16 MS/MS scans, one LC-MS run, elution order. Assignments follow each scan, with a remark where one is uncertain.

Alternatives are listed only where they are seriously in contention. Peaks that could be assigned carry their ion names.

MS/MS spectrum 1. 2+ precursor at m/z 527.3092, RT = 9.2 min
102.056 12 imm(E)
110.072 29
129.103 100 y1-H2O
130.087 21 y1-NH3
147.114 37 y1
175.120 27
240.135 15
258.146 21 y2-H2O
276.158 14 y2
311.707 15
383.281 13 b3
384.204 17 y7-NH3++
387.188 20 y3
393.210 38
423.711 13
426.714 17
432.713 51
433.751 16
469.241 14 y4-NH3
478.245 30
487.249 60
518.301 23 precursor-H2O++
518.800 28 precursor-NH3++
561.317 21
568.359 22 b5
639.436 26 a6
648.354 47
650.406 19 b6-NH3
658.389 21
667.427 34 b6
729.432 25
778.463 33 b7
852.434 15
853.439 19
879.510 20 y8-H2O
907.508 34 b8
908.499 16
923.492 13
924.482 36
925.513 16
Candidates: {"RLLANVQ(-17.03)EK": "75%", "none of these": "25%"}
Observed mass: 1052.604 Da

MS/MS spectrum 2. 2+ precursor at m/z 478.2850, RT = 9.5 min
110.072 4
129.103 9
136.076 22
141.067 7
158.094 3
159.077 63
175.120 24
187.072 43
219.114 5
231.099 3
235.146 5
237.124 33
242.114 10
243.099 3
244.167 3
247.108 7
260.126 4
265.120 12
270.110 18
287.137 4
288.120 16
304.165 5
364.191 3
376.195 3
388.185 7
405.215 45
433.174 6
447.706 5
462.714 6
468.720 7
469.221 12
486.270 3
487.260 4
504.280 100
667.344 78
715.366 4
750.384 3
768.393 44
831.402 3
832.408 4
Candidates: no reliable match
Observed mass: 954.555 Da

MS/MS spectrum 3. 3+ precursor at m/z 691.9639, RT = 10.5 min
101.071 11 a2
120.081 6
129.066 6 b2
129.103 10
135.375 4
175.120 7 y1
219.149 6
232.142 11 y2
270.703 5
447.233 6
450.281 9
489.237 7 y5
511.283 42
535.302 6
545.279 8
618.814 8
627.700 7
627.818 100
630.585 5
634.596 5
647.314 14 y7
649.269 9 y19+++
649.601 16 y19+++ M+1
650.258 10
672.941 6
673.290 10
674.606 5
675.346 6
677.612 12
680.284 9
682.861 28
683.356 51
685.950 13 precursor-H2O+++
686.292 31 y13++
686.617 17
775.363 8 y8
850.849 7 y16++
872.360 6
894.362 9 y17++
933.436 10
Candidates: {"GAGTSAEETTQVEQGTGAEGR and a calcium ion in place of two protons (+37.947 Da), position not fixed by the fragments": "40%", "none of these": "60%"}
Observed mass: 2072.870 Da

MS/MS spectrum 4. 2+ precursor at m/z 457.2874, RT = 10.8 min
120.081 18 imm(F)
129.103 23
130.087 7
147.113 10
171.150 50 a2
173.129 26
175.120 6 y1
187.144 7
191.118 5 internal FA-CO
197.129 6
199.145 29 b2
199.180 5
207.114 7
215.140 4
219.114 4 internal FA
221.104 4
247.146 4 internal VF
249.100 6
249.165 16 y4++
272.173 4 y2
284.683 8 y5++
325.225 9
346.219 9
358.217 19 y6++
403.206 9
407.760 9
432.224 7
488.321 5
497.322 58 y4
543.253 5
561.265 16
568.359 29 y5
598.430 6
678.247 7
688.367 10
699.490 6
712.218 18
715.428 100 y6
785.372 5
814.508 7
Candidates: {"VVFAPKPR": "99%"}
Calculated monoisotopic mass: 912.5545 Da; Explained intensity: 60%; Observed mass: 912.560 Da; Cleavage: one end was not made by the enzyme

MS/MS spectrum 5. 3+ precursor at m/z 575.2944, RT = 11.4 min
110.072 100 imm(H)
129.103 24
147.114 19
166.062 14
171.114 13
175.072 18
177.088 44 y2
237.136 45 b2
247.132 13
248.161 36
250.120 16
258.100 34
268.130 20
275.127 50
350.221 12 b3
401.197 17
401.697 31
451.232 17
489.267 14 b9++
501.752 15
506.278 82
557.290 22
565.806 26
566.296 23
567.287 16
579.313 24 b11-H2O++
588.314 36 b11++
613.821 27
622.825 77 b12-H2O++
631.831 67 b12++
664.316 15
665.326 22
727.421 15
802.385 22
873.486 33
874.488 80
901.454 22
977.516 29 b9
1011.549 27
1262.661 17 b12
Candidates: {"VHLERPSASPTSPTSSA": "90%"}
Calculated monoisotopic mass: 1722.8537 Da; Explained intensity: 37%; Observed mass: 1722.861 Da; Cleavage: one end was not made by the enzyme

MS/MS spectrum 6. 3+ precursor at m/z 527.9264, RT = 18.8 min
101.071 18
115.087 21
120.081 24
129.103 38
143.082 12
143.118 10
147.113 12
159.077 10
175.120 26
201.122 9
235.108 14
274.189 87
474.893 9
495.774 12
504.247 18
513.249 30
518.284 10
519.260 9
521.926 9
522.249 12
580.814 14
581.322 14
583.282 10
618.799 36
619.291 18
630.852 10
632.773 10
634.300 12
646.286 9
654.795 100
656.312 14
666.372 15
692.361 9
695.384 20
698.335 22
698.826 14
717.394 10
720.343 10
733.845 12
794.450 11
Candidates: no reliable match
Observed mass: 1580.757 Da

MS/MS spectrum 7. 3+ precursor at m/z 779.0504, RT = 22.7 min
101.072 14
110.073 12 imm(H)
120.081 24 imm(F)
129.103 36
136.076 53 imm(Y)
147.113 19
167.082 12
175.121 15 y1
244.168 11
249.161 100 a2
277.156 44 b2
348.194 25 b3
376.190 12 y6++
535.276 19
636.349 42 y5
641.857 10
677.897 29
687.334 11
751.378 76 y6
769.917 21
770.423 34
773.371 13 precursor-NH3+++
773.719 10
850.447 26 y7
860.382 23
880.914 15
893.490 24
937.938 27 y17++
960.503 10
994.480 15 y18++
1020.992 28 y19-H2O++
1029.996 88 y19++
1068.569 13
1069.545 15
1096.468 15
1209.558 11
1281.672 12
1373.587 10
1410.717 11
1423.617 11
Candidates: {"YIAIDDSHSSGPELVN(+0.98)GEKFR": "90%"}
Calculated monoisotopic mass: 2334.1128 Da; Explained intensity: 60%; Observed mass: 2334.129 Da

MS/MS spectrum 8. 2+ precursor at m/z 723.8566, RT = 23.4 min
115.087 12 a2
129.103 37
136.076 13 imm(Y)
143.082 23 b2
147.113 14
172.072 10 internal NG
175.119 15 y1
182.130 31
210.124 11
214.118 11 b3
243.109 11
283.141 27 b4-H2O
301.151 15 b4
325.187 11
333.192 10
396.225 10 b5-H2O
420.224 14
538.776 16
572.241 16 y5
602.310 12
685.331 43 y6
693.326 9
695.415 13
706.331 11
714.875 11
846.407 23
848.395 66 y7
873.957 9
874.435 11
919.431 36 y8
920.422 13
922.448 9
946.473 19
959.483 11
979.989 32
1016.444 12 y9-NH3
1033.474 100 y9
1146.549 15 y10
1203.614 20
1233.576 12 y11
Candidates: {"AAASINAYLNGEN(-17.03)R": "40%", "AAASINAYLN(-17.03)GENR": "35%", "none of these": "25%"}
The doubt is over which residue is modified.
Observed mass: 1445.699 Da

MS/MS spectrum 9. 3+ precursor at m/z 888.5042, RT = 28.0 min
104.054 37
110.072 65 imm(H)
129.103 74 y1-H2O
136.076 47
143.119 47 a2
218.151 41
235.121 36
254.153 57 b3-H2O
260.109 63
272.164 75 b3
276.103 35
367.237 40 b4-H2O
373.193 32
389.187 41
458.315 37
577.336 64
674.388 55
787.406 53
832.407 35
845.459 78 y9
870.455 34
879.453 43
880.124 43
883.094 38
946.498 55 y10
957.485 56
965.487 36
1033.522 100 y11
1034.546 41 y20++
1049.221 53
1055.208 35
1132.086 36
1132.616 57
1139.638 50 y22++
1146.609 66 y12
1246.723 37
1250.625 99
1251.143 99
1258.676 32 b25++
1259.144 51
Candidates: {"AVTLPLEHVDKITVLSTGGANTGLQK picked at isotope +1": "90%"}
Calculated monoisotopic mass: 2661.4701 Da; Explained intensity: 38%; Observed mass: 2662.491 Da (M+1 peak)

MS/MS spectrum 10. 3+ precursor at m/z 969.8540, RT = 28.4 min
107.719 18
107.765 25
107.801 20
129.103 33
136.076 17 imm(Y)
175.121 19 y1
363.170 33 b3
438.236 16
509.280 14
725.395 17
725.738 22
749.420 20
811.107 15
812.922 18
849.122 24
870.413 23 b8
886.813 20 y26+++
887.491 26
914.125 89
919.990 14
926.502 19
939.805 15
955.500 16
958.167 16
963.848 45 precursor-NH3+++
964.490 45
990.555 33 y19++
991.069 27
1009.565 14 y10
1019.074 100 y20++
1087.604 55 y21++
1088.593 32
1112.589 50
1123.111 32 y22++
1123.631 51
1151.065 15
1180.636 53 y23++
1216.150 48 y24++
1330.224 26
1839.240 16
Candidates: {"TFNLADAHGPIGTAVIRYPSASPALNPR picked at isotope +1": "90%"}
Calculated monoisotopic mass: 2905.5199 Da; Explained intensity: 41%; Observed mass: 2906.540 Da (M+1 peak)

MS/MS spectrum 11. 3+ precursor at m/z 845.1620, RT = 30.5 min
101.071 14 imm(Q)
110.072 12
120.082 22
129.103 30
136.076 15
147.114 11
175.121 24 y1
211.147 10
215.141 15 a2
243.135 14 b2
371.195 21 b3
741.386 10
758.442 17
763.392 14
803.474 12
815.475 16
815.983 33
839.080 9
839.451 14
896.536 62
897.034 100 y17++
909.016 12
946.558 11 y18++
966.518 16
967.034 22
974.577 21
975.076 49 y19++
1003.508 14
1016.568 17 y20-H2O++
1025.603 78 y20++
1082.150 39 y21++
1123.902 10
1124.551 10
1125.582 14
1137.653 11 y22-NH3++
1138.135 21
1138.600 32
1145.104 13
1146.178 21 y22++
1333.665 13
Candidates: {"IEQLTGVPVTLVAVGPGREQ(+0.98)TIVR": "65%", "none of these": "35%"}
Observed mass: 2532.464 Da

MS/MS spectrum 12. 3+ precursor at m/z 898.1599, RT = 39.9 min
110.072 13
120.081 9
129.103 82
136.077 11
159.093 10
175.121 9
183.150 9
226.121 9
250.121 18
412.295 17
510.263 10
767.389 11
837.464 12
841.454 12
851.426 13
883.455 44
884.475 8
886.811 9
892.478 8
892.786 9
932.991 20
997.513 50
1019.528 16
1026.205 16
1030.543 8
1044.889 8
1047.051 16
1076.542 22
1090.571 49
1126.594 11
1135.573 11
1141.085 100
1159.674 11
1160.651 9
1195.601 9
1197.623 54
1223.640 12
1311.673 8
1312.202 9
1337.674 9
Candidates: not identified
Observed mass: 2691.458 Da

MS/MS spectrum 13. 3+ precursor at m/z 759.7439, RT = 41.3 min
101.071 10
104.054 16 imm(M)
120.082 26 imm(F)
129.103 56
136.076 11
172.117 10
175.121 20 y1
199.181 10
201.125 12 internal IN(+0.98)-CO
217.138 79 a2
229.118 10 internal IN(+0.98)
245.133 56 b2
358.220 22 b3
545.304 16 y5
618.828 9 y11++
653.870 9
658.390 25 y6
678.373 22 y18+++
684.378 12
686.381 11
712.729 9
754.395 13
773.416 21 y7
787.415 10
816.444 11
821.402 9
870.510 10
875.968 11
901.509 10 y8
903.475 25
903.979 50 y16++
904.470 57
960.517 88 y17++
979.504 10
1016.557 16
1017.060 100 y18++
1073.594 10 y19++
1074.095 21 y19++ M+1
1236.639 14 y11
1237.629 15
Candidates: {"MIIIGERIN(+0.98)GMFKDIGEALR": "90%"}
Calculated monoisotopic mass: 2276.2021 Da; Explained intensity: 66%; Observed mass: 2276.210 Da

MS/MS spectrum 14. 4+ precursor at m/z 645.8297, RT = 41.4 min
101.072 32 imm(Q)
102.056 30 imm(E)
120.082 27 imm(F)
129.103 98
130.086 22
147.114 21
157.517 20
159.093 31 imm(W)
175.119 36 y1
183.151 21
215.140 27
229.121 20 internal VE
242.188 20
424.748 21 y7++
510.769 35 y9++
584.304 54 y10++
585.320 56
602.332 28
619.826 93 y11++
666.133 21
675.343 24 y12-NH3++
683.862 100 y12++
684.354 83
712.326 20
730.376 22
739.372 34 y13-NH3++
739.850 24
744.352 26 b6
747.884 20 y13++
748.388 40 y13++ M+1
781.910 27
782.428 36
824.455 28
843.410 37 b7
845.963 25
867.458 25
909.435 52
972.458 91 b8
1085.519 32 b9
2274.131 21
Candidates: {"AWNRESVELQQAFGDMVSSLRR picked at isotope +1": "90%"}
Calculated monoisotopic mass: 2578.2711 Da; Explained intensity: 53%; Observed mass: 2579.290 Da (M+1 peak)

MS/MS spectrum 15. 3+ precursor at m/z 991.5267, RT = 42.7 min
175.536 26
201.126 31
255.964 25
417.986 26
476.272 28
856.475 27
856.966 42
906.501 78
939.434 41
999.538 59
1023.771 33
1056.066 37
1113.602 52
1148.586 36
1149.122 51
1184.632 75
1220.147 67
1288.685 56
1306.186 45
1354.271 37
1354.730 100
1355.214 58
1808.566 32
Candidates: not identified
Observed mass: 2971.558 Da

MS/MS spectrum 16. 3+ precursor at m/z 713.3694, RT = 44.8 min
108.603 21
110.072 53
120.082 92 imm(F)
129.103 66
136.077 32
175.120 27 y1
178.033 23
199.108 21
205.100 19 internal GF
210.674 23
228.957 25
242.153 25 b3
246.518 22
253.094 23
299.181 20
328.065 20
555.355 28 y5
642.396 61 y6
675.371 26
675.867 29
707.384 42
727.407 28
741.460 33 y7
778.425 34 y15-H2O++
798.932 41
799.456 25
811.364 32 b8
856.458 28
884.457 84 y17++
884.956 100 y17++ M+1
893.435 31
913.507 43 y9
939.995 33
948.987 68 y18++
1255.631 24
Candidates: {"GAIEGDFVPLGFGDVSGILPR and a sodium ion in place of a proton (+21.982 Da), position not fixed by the fragments": "40%", "none of these": "60%"}
Observed mass: 2137.086 Da

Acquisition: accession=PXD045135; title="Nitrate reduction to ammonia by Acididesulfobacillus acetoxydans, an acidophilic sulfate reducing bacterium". Sample: Acididesulfobacillus acetoxydans. Conditions of this sample: strain: DSM 29876; material: cells; medium: anoxic basal medium with glycerol and yeast extract; time: mid-exponential phase; treatment: nitrate as electron acceptor (20 mM nitrate). The enzyme used for digestion was trypsin. Spectra from Orbitrap Exploris 480, fragmentation method HCD.